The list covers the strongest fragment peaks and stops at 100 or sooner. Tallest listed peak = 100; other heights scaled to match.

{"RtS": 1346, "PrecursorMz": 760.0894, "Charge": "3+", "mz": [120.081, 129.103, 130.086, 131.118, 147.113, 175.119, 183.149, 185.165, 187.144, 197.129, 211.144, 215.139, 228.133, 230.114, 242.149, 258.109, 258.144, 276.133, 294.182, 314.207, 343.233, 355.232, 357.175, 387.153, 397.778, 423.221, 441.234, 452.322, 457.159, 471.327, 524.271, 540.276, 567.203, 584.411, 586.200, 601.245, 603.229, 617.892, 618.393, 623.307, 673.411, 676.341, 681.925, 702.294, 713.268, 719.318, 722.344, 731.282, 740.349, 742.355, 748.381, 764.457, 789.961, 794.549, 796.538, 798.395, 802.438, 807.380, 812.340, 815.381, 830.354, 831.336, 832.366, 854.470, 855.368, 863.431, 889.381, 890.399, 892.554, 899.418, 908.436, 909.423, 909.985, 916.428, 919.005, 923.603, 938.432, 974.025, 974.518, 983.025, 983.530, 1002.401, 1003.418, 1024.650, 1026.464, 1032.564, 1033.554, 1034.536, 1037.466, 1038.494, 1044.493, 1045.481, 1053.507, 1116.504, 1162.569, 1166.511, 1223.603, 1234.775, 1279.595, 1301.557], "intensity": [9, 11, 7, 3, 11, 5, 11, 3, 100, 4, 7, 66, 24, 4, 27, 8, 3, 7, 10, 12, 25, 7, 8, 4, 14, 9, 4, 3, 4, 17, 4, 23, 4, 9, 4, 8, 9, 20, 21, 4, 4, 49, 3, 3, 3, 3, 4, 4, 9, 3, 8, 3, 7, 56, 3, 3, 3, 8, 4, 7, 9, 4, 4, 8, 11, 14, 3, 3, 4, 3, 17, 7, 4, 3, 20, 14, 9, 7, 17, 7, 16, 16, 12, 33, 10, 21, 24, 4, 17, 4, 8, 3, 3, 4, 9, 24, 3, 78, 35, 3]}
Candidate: TIVQEEDTQPLTEPIIKPVK (confidence 99%)
Mods: none | Molecular formula: C102H172N24O34 | Explained intensity: 57% | Species: Homo sapiens | Neutral mass: 2277.246 Da
What each peak is: 129.10: y1-H2O, 130.09: y1-NH3, 147.11: y1, 183.15: int PL-CO, 187.14: a2, 197.13: b2-H2O, 211.14: int PL, 215.14: b2, 228.13: int VQ, 230.11: int TQ, 258.11: int QE, 314.21: b3, 343.23: y3, 357.18: int VQE, 387.15: int QEE, 397.78: y7 2+, 441.23: int PLTE, 452.32: int PIIK, 471.33: y4, 584.41: y5, 617.89: y11 2+, 618.39: y11 2+ M+1, 673.41: y12-NH3 2+, 681.93: y12 2+, 789.96: y14 2+, 794.55: y7, 815.38: b7, 854.47: y15 2+, 909.99: y16-H2O 2+, 916.43: b8, 919.01: y16 2+, 923.60: y8, 974.03: y17-H2O 2+, 974.52: y17-NH3 2+, 983.03: y17 2+, 1024.65: y9, 1026.46: b9-H2O, 1032.56: y18 2+, 1044.49: b9, 1234.78: y11
Likely interfering peptide: TTTHVPPELGQIM[Oxidation]DSETFEK, 3+, precursor 759.36. Ions: 423.22: y3, 524.27: y4, 540.28: b5, 740.35: y6, 855.37: y7, 863.43: b8

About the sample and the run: The sample analysed here came from Homo sapiens. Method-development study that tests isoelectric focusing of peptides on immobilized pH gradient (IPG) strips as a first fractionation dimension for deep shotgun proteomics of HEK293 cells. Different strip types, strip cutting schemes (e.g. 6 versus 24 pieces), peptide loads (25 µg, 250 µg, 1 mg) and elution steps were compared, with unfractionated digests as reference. Experimental condition: run type: fraction series; strain: HEK293; material: cells; fraction: 09. Dissociation method: HCD.